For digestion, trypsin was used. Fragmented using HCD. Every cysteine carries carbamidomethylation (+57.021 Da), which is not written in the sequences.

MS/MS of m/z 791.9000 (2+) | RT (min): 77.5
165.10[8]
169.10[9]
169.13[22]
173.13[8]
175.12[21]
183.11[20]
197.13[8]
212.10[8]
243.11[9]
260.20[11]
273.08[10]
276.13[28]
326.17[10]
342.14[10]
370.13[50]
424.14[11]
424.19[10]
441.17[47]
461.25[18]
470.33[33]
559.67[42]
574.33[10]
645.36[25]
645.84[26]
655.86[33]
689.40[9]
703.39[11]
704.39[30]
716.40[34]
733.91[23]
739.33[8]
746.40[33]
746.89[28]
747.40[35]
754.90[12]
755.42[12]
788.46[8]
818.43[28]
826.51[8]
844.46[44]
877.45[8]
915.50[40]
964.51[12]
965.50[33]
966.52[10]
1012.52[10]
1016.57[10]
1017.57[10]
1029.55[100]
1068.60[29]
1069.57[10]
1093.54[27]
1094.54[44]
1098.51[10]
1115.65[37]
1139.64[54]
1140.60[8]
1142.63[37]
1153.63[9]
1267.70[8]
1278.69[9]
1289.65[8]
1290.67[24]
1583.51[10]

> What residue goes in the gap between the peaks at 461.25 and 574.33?
The separation is 113.08, consistent with leucine or isoleucine (L/I) at residue mass 113.08.

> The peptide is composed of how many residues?
A total of 15 residues.

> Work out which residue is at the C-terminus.
Arginine (R).

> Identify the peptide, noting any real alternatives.
[Carbamyl]-DNPALNAQAALSQAR (very high, 99%)

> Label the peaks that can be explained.
175.12,y1+ +R
461.25,y4+ +SQA
574.33,y5+ +L
645.36,y6+ +A
716.40,y7+ +A
844.46,y8+ +Q
915.50,y9+ +A
1029.55,y10+ +N
1142.63,y11+ +L
655.86,y13++ +PA
273.08,b2+ +[Carbamyl]-DN
370.13,b3+ +P
441.17,b4+ +A
739.33,b7+ +LNA
1012.52,y10-NH3+
424.14,b4-NH3+
342.14,a3+

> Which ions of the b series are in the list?
b2, b3, b4 and b7.

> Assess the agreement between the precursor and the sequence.
Against the calculated m/z of 791.9002, the error is -0.3 ppm.